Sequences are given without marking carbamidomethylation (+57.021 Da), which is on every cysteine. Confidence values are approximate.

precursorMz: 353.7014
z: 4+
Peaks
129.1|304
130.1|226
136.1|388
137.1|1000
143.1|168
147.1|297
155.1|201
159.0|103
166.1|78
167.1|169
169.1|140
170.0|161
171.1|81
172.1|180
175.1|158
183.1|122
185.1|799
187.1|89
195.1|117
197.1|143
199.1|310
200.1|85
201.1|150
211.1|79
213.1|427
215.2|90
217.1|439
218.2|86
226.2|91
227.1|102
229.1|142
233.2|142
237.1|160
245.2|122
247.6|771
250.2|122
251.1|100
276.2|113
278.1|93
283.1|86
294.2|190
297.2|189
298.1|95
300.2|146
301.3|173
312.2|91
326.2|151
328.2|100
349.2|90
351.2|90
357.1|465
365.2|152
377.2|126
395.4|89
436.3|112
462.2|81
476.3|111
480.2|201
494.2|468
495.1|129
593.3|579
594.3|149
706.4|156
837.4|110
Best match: LK[Label:13C(6)15N(2)]PDIMIVHGDR[Label:13C(6)15N(4)]
Confidence in the match: secure, 99%
Alternative assignments: none
Molecular formula: C49[13C]12H104N12[15N]6O17S
Bonds covered: 8 of 11
Taxon: Homo sapiens
Measured neutral mass: 1410.776 Da
Residues the ladder does not order: L1-K2, P3-D4, M6-I7
Assigned peaks: 167.1 is y(1)-18, 185.1 is y(1), 233.2 is b(2)-17, 247.6 is y(4)^2, 250.2 is b(2), 283.1 is y(2)-17, 300.2 is y(2), 357.1 is y(3), 462.2 is b(4), 494.2 is y(4), 495.1 is y(4) isotope, 593.3 is y(5), 594.3 is y(5) isotope, 706.4 is y(6) or b(6), 837.4 is y(7)

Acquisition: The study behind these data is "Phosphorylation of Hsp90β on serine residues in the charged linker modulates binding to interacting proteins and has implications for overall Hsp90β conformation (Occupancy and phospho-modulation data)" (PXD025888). The origin of the sample is Homo sapiens. MS/MS acquired on Orbitrap Fusion. Fragment m/z values are accurate only to about 0.5.